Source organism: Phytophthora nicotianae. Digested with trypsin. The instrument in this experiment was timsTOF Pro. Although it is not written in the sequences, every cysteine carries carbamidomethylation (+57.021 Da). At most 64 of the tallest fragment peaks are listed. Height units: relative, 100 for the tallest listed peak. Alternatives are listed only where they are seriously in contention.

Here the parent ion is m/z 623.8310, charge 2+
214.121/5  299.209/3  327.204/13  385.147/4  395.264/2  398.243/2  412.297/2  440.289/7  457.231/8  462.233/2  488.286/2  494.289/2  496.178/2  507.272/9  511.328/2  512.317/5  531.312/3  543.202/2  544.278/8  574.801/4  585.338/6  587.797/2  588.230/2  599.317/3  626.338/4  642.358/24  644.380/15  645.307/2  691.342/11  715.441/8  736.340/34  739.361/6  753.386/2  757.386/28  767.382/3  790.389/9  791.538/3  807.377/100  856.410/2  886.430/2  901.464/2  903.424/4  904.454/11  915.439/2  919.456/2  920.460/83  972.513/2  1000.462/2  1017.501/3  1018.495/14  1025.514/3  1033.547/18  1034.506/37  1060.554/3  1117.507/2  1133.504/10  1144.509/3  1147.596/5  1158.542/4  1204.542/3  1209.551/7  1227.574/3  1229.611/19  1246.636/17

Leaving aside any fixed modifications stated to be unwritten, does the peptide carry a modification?
No, none to report.

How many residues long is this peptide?
11 residues.

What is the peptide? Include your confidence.
VNIIANDQGFR (near certain, 99%)

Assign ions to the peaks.
b2 = 214.121; a3 = 299.209; b3 = 327.204; a4 = 412.297; b4 = 440.289; y4 = 507.272; b5 = 511.328; y6 = 736.340; y7 = 807.377; y8-NH3 = 903.424; y8 = 920.460; y9 = 1033.547; y10 = 1147.596
Further peaks fit a co-eluting peptide: LDNFDGPEIAR/2 at m/z 623.81, with y4 = 488.286; y5 = 585.338; y6 = 642.358; y7 = 757.386; y8 = 904.454; y9 = 1018.495